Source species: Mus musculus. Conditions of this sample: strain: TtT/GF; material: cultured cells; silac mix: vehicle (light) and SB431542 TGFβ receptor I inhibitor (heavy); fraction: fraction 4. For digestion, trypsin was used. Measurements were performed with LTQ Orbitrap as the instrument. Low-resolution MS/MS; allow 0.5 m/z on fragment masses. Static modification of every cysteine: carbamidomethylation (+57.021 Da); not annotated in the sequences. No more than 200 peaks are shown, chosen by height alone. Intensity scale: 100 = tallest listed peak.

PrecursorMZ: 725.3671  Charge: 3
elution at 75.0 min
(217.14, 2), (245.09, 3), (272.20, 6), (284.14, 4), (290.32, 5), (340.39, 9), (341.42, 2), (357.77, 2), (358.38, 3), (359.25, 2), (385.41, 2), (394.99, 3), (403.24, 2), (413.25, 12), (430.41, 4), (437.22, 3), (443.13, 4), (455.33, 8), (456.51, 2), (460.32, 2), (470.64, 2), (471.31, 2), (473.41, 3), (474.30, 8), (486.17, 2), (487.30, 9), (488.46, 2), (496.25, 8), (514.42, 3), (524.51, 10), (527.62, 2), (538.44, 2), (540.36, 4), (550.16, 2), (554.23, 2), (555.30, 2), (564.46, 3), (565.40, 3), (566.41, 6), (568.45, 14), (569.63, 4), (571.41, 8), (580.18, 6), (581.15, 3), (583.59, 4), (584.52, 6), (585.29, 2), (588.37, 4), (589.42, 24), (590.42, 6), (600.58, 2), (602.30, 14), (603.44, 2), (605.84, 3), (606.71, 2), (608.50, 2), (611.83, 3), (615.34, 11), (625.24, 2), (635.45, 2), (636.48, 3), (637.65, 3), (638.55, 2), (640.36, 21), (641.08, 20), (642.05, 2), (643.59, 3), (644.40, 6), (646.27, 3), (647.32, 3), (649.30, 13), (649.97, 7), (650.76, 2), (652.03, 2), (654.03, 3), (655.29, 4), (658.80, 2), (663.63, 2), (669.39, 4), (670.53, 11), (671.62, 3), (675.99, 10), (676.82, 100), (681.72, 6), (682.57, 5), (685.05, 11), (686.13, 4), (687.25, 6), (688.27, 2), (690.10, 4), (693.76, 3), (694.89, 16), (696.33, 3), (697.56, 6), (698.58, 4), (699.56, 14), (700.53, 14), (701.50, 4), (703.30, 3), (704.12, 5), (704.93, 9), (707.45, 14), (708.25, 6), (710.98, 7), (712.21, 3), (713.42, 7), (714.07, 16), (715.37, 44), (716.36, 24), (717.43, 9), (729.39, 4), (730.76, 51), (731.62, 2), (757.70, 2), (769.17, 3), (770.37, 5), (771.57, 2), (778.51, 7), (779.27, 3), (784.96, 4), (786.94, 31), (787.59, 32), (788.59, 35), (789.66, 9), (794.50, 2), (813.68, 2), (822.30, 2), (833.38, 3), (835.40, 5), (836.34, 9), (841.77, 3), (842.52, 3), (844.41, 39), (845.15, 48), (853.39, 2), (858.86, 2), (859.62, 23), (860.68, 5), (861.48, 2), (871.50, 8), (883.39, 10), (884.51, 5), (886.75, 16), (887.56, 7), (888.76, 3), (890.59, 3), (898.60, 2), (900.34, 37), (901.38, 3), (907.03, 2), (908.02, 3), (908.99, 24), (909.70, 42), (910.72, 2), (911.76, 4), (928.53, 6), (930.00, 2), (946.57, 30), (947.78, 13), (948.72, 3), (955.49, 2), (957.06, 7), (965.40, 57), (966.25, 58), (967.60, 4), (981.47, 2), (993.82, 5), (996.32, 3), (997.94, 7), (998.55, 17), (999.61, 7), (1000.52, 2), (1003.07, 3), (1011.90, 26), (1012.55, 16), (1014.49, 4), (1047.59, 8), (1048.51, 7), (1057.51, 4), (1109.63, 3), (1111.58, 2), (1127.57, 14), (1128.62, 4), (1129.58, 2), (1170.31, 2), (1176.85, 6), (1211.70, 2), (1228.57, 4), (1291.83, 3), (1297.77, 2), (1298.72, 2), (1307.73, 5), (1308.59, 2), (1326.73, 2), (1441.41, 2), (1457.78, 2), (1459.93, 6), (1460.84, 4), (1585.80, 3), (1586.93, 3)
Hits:
* FPLEDIPADETSAAQWLHK(+6.02) (confident, 99%)
Theoretical neutral mass: 2173.0787 Da
Precursor mass error: +0.3 ppm
Bonds covered: 18 of 18
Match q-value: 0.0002
From protein: 1-acyl-sn-glycerol-3-phosphate acyltransferase gamma (Agpat3, Q9D517)
Residues: 258-276
Neutral mass: 2173.079 Da
Order not shown by the fragments: none
Peak assignments: y2 = 290.32; y3 = 403.24; y4 = 589.42; y5 = 717.43; y6 = 788.59; y7 = 859.62; y8 = 946.57; y9 = 1047.59; y9²⁺ = 524.51; y12³⁺ = 455.33; y13²⁺ = 730.76; y14²⁺ = 786.94; y15²⁺ = 844.41; y16²⁺ = 908.99; y17²⁺ = 965.40; y18³⁺ = 676.82; b2 = 245.09; b4 = 487.30; b5 = 602.30; b6 = 715.37; b8 = 883.39; b9 = 998.55; b10 = 1127.57; b11 = 1228.57; b14 = 1457.78; b15 = 1585.80; b16²⁺ = 886.75; b18²⁺ = 1011.90; y8-H2O = 928.53; b12-H2O²⁺ = 649.30; b13-H2O²⁺ = 685.05; a2 = 217.14; b4 13C = 488.46; y4 13C = 590.42; b5 13C = 603.44; b6 13C = 716.36; y6 13C = 789.66; y7 13C = 860.68; b8 13C = 884.51; b9 13C = 999.61; y9 13C = 1048.51; b10 13C = 1128.62; b15 13C = 1586.93